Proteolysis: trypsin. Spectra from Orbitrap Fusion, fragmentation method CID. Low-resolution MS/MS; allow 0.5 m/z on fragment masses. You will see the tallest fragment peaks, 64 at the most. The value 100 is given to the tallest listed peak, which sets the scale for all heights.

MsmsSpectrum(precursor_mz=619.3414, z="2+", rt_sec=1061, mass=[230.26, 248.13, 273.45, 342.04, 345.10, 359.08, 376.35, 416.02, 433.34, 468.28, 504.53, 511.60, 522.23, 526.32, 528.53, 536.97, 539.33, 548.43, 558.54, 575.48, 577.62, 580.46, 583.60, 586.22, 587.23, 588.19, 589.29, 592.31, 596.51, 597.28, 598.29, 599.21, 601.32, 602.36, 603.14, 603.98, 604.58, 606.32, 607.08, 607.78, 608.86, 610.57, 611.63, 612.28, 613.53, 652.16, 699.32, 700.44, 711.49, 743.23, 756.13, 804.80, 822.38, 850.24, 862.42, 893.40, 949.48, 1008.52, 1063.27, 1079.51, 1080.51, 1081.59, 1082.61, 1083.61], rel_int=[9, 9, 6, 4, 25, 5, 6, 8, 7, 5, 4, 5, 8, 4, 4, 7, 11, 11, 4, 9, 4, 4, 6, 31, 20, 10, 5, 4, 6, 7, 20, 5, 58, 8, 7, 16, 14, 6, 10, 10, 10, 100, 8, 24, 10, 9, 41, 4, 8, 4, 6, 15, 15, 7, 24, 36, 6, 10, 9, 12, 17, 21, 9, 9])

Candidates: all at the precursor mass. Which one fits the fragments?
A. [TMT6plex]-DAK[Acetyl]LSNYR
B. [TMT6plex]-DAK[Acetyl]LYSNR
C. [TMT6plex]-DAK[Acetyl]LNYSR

Answer: B ([TMT6plex]-DAK[Acetyl]LYSNR). The b and y ion matches total 9 for A, 12 for B and 9 for C.

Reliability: very high
Fragment ions: 345.10 b1, 359.08 y3-NH3, 416.02 b2, 539.33 y4, 586.22 b3, 610.57 parent-H2O++, 652.16 y5, 699.32 b4, 700.44 b4 M+1, 822.38 y6, 862.42 b5, 893.40 y7, 949.48 b6